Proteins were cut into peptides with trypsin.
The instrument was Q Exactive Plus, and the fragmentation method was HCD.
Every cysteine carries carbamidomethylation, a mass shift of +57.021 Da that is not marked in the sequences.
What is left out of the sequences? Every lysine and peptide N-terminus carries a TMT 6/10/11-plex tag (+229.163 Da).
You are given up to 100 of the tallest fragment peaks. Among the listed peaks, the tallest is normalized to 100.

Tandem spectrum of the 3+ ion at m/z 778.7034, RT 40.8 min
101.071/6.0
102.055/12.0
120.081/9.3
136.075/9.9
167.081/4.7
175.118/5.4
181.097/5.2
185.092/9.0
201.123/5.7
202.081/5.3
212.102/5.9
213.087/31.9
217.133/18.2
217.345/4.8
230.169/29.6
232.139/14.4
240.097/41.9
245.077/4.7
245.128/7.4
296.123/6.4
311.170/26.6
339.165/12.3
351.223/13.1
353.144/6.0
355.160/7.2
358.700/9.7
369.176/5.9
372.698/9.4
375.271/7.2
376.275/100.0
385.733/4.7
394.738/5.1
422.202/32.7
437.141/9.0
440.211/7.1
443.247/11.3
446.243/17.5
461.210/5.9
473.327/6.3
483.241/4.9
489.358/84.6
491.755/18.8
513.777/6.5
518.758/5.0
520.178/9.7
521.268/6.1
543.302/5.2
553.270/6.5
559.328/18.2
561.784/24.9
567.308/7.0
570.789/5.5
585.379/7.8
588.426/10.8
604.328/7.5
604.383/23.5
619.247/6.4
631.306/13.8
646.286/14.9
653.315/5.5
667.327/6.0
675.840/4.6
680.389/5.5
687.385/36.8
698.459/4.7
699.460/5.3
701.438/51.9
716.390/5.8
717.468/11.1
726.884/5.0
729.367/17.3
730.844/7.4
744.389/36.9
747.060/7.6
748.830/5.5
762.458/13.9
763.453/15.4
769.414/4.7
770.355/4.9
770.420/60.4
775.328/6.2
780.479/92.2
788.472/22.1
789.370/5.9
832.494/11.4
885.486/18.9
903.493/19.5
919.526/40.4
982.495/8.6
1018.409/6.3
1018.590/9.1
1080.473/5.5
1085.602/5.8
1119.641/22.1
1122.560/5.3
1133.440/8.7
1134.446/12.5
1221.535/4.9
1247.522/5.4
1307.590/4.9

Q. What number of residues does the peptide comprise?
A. It contains 16 residues.

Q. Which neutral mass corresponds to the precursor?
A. First m/z − 1.00728, then × 3: 2333.088 Da.

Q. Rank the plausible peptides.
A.
1. TDIQT[Phospho]PDAS[Phospho]LDSPDLK (85%)
2. TDIQT[Phospho]PDASLDS[Phospho]PDLK (15%)
The peaks do not settle the modification site.

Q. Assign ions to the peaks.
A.
mz,ion
376.275,y1
489.358,y2
604.383,y3
701.438,y4
351.223,y4(2+)
788.472,y5
394.738,y5(2+)
903.493,y6
446.243,b2
559.328,b3
687.385,b4
1080.473,b7
385.733,y5-H2O(2+)
885.486,y6-H2O
443.247,y6-H2O(2+)
1085.602,y8-H3PO4
543.302,y8-H3PO4(2+)
770.420,b5-H3PO4
982.495,b7-H3PO4
101.071,Imm-Q
230.169,tag ion

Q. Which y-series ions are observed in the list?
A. y1, y2, y3, y4, y5 and y6.

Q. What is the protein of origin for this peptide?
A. AHNAK nucleoprotein (ahnak, F1QZ50), residues 6020 to 6035.

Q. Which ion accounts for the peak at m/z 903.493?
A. Identity of m/z 903.493: y6 - the last 6 residues (DSPDLK), charge 1+.

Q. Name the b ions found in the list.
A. b2, b3, b4 and b7.